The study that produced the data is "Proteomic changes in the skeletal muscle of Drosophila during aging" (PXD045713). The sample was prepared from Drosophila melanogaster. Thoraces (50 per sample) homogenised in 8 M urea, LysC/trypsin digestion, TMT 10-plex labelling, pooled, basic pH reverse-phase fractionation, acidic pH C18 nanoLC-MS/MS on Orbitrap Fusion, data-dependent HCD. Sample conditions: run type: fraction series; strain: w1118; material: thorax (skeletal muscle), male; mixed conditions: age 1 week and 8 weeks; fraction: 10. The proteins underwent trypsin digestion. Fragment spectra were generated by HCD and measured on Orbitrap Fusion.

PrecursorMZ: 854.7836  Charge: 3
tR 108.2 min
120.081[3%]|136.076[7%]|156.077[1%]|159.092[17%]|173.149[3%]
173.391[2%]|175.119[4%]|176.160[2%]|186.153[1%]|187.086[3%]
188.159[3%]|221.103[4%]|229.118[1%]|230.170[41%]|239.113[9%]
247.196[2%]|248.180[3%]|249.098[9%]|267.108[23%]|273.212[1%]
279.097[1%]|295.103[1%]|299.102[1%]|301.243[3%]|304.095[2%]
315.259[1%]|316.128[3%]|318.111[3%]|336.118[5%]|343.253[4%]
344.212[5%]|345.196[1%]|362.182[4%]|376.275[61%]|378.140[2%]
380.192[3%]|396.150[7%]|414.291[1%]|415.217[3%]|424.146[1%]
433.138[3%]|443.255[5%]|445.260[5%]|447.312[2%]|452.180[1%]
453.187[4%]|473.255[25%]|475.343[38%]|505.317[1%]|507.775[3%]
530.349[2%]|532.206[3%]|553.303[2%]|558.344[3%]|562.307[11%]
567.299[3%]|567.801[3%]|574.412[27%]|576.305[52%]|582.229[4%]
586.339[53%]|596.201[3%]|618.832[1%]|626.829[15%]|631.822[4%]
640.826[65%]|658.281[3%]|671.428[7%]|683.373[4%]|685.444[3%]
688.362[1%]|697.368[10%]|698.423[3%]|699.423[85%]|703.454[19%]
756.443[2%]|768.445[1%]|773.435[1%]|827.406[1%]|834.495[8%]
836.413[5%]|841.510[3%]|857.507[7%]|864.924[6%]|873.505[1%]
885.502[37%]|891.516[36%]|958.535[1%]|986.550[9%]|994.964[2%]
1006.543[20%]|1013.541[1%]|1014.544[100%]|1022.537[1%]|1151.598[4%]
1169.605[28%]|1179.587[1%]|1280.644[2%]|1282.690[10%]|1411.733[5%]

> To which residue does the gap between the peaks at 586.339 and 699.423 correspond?
The difference is 113.084, which corresponds to leucine or isoleucine (L/I), residue mass 113.084.

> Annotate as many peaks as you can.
{"376.28": "y1 +K(+229.16)", "475.34": "y2 +V", "574.41": "y3 +V", "703.45": "y4 +E", "834.50": "y5 +M", "891.52": "y6 +G", "1006.54": "y7 +D", "1169.61": "y8 +Y", "1282.69": "y9 +I", "1411.73": "y10 +E", "344.21": "b1 +(+229.16)-N", "473.26": "b2 +E", "586.34": "b3 +L", "699.42": "b4 +I", "885.50": "b5 +W", "1014.54": "b6 +E", "1151.60": "b7 +H", "576.31": "b7++", "1280.64": "b8 +E", "640.83": "b8++", "697.37": "b9++ +I", "836.41": "b11++ +YD", "864.92": "b12++ +G", "994.96": "b14++ +ME", "685.44": "y4-H2O", "873.51": "y6-H2O", "567.30": "b7-H2O++", "631.82": "b8-H2O++", "688.36": "b9-H2O++", "827.41": "b11-H2O++", "445.26": "a2", "558.34": "a3", "671.43": "a4", "857.51": "a5", "986.55": "a6", "229.12": "int EV", "239.11": "int EH-CO", "249.10": "int EH-H2O", "267.11": "int EH", "279.10": "int YD", "304.10": "int DGM", "316.13": "int WE", "318.11": "int GME", "336.12": "int YDG", "362.18": "int HEI-H2O", "378.14": "int EHE-H2O", "380.19": "int HEI", "396.15": "int EHE", "433.14": "int DGME", "453.19": "int WEH", "582.23": "int WEHE", "136.08": "imm Y", "159.09": "imm W", "230.17": "whole tag", "567.80": "b7-H2O++ iso1"}

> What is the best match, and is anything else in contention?
(+229.16)-NELIWEHEIYDGMEVVK(+229.16)
Probability correct: 0.99

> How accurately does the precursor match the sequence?
The error is +1.9 ppm relative to the theoretical m/z of 854.7820.